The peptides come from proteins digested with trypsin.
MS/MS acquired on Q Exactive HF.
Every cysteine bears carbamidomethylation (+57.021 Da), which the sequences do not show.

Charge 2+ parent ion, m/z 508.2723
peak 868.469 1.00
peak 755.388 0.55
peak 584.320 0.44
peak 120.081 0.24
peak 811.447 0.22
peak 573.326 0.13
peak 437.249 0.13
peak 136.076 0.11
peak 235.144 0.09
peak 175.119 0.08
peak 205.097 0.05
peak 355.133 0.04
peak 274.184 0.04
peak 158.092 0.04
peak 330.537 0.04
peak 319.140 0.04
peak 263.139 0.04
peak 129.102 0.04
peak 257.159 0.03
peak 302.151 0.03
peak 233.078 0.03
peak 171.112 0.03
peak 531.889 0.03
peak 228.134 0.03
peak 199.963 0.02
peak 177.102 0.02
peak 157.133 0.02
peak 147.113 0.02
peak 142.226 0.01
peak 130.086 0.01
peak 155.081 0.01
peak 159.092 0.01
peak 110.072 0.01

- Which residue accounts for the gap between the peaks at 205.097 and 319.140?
  The spacing comes out at 114.043. That corresponds to asparagine (N), residue mass 114.043.

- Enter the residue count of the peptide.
  8 residues long.

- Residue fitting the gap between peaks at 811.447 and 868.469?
  The gap is 57.022, which matches glycine (G), residue mass 57.021.

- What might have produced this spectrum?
  FGNLFYVR - very strong

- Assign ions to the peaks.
  120.081 [F immonium], 136.076 [Y immonium], 158.092 [y1-NH3], 175.119 [y1], 177.102 [a2], 205.097 [b2], 228.134 [internal NL], 235.144 [internal YV-CO], 257.159 [y2-NH3], 263.139 [internal YV], 274.184 [y2], 319.140 [b3], 437.249 [y3], 584.320 [y4], 811.447 [y6], 868.469 [y7]

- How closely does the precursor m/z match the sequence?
  Compared with the calculated m/z (508.2716), the error amounts to +1.3 ppm.

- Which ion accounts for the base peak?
  The signal at m/z 868.469 is annotated y7: the last 7 residues (GNLFYVR), charge 1+.

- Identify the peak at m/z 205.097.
  At m/z 205.097 the ion is b2, which denotes the first 2 residues (FG), charge 1+.

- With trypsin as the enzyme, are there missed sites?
  No missed sites.